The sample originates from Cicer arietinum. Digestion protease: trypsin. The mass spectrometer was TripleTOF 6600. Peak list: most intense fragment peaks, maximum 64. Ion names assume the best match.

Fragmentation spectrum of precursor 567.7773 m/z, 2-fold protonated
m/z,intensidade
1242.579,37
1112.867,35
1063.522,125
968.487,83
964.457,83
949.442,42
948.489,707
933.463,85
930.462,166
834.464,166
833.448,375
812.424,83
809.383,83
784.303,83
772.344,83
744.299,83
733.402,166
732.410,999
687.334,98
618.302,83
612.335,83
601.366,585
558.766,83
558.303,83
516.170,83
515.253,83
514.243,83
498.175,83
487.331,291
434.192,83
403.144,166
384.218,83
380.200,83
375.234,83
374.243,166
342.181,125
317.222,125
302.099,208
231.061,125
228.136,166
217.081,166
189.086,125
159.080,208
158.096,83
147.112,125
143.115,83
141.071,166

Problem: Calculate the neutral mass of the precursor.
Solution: The neutral mass is 1133.540 Da, from (m/z − 1.00728) × 2.

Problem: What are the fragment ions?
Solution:
147.112: y1+
317.222: y3+
374.243: y4+
487.331: y5+
601.366: y6+
732.410: y7+
833.448: y8+
948.489: y9+
1063.522: y10+
302.099: b3+
403.144: b4+
930.462: y9-H2O+
516.170: b5-H2O+
744.299: b7-NH3+
558.766: prec-H2O++
189.086: DT-CO internal
217.081: DT internal
228.136: NL internal
231.061: DD internal
342.181: NLGG internal

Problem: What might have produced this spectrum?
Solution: ADDTMNLGGIK
Probability: 99%

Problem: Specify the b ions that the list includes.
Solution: b3 and b4.

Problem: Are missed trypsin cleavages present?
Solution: No, none.